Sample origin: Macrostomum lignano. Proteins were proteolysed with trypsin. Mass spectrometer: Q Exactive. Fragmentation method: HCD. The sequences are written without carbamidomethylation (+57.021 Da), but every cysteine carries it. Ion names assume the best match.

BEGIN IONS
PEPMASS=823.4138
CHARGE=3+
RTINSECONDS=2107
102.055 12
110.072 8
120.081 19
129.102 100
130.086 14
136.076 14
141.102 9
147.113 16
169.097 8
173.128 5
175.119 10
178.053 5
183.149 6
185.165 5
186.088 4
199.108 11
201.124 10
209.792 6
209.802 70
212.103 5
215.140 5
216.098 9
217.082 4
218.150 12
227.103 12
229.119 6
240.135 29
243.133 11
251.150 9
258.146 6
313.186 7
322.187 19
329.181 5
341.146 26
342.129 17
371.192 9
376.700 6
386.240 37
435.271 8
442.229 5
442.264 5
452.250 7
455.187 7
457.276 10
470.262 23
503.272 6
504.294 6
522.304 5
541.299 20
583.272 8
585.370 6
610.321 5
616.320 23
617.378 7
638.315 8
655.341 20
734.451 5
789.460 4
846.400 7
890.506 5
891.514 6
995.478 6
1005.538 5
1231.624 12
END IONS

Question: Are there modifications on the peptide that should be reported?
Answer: Yes (acetylation on the N-terminus).

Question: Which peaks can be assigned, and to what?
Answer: y1 +K (147.113); y2 +A (218.150); y4 +PA (386.240); y5 +A (457.276); y6 +K (585.370); y8 +GF (789.460); y9 +T (890.506); y10 +D (1005.538); y10(2+) (503.272); y12 +PE (1231.624); y12(2+) (616.320); b3 +(+42.01)-AEK (371.192); b4 +V (470.262); b5 +A (541.299); b6 +N (655.341); b7(2+) +P (376.700); b10 +AGD (995.478); y1-H2O (129.102); y1-NH3 (130.086); y2-NH3 (201.124); b4-H2O (452.250); b6-NH3 (638.315); a4 (442.264); int. APA (240.135); int. PAGD (341.146); int. PED (342.129); int. PAGDLE (583.272); imm(E) (102.055); imm(F) (120.081); y9+i (891.514)

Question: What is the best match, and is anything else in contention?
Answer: (+42.01)-AEKVANPAGDLEPEDTGFKAPAAK
Posterior probability: 0.99

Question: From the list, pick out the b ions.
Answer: b3, b4, b5, b6, b7 and b10.

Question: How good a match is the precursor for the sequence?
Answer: m/z calculated: 823.4150. Resulting error: -1.4 ppm.

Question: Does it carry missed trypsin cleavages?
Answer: Yes; the enzyme missed 2, after K3 and K19.

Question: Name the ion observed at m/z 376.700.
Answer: Peak m/z 376.700 -> b7(2+): the first 7 residues (AEKVANP), charge 2+.